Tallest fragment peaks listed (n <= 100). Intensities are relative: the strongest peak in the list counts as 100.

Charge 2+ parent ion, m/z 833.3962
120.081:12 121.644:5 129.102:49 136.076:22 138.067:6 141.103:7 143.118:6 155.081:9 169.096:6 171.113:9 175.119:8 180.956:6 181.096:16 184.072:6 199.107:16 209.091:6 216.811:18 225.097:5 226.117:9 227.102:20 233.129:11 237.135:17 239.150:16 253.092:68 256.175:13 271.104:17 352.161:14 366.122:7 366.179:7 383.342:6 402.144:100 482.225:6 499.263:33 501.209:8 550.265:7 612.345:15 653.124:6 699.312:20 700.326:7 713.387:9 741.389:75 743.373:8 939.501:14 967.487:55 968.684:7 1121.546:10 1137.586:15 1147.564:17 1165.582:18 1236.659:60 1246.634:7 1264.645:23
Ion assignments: 402.144 = y3, 501.209 = y4, 699.312 = y6, 256.175 = b2, 499.263 = b4, 612.345 = b5, 741.389 = b6, 967.487 = b8, 1165.582 = b10, 1264.645 = b11, 239.150 = b2-NH3, 1147.564 = b10-H2O, 1246.634 = b11-H2O, 1137.586 = a10, 1236.659 = a11, 171.113 = int PT-CO, 181.096 = int PT-H2O, 199.107 = int PT, 209.091 = int EP-H2O, 225.097 = int HD-CO, 227.102 = int EP, 237.135 = int VH, 253.092 = int HD, 352.161 = int VHD, 550.265 = int PTVHD
Assignment: VRQDLEPEPTVHDM
Est. probability: 0.99
Modifications: none; Molecular formula: C70H112N20O25S; Calculated mass: 1664.7828 Da; Precursor mass error: -3.0 ppm; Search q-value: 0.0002

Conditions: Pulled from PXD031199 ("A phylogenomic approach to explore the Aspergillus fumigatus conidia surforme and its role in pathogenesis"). Experimental condition: material: conidial surface peptides (trypsin shaving); medium: potato dextrose agar. The digesting enzyme was trypsin. Mass spectrometer: Q Exactive HF.